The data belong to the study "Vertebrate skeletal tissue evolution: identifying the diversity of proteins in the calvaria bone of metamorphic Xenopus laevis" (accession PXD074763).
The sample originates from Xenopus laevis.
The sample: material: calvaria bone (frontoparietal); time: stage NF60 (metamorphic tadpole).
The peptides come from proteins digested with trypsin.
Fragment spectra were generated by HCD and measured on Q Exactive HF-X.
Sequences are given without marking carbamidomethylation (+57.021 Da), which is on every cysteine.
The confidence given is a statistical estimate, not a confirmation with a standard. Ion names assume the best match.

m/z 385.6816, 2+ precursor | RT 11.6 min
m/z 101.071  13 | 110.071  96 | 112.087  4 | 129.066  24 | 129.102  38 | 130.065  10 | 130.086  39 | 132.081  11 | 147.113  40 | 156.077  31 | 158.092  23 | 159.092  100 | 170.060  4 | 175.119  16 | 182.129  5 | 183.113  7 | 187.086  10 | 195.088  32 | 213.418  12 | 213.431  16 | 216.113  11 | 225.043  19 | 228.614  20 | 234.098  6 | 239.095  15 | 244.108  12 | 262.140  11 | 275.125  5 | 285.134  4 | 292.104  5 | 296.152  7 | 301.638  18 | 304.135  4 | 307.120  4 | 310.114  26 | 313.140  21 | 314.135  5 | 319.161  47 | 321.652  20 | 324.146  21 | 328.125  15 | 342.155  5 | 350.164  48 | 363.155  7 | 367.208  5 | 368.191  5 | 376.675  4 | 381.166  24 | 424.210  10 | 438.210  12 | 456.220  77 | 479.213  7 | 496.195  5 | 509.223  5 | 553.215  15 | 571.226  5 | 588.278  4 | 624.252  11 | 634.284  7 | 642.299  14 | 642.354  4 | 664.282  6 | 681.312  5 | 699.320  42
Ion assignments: 101.071 = a2 | 110.071 = imm. H | 129.066 = b2 | 129.102 = y1-H2O | 130.086 = y1-NH3 | 147.113 = y1 | 159.092 = imm. W | 195.088 = int(HG) | 216.113 = int(GW-CO) | 228.614 = y4++ | 244.108 = int(GW) | 262.140 = y2 | 296.152 = int(WH-CO) | 310.114 = int(HGD) | 313.140 = y5-NH3++ | 319.161 = y3 | 321.652 = y5++ | 324.146 = int(WH) | 350.164 = y6++ | 376.675 = p-H2O++ | 381.166 = int(GWH) | 438.210 = y4-H2O | 456.220 = y4 | 496.195 = int(WHGD) | 509.223 = b5 | 624.252 = b6 | 642.299 = y5 | 681.312 = y6-H2O | 699.320 = y6
Call: AGWHGDK
Confidence: 0.99
Close rivals: none in contention
Formula: C34H47N11O10; Calculated mass: 769.3507 Da; Precursor mass error: -2.7 ppm; Explained intensity: 72%; Bond coverage: 6 of 6; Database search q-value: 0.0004